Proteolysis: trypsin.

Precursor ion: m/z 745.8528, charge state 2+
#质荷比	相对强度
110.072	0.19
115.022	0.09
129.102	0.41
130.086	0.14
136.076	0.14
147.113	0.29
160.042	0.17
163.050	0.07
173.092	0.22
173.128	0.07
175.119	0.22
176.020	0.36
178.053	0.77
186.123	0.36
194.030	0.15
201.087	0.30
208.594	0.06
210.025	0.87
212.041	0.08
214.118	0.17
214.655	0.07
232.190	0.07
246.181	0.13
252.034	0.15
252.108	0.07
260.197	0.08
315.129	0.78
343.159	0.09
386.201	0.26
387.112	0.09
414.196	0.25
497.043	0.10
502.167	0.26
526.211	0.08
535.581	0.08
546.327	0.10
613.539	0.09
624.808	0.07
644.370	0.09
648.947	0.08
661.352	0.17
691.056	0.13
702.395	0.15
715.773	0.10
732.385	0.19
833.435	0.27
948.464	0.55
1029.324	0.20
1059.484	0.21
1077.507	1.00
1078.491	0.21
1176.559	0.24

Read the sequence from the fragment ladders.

From precursor m/z 745.8528 and charge 2+, the neutral mass comes to 1489.691 Da.

From the C-terminus, the y series, with water plus one proton (19.018) as its origin:
y1 147.113: +128.095 = K
y2 260.197: +113.084 = L/I
y? 546.327: +286.130 = a gap that this step does not resolve
y? 661.352: +115.025 = D
y? 732.385: +71.033 = A
y? 833.435: +101.050 = T
y? 948.464: +115.029 = D
y? 1077.507: +129.043 = E
Step from the last y ion to MH+: 413.19 = a gap that this step does not resolve

b ladder, read from the N-terminal end, beginning with a proton (1.007):
b2 201.087: +200.080 = maybe A + E; order not shown
b3 315.129: +114.042 = N
b4 414.196: +99.067 = V

Combined: [gap 200.080]NVEDTAD[gap 286.130]LK. These steps give only the mass of each gap. L is written for L/I.

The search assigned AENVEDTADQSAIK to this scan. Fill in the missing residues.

Gap 200.080 -> AE (200.080)
Gap 286.130 -> QSA (286.128)
Its calculated mass is 1489.690 Da, and the precursor gives 1489.691.

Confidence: 99%
Peaks accounted for: {"129.102": "y1-H2O+", "130.086": "y1-NH3+", "147.113": "y1+", "173.092": "a2+", "186.123": "int(NV-CO)", "201.087": "b2+", "214.118": "int(NV)", "260.197": "y2+", "315.129": "b3+", "343.159": "int(ENV)", "386.201": "a4+", "414.196": "b4+", "526.211": "b5-NH3+", "546.327": "y5+", "661.352": "y6+", "732.385": "y7+", "833.435": "y8+", "948.464": "y9+", "1077.507": "y10+"}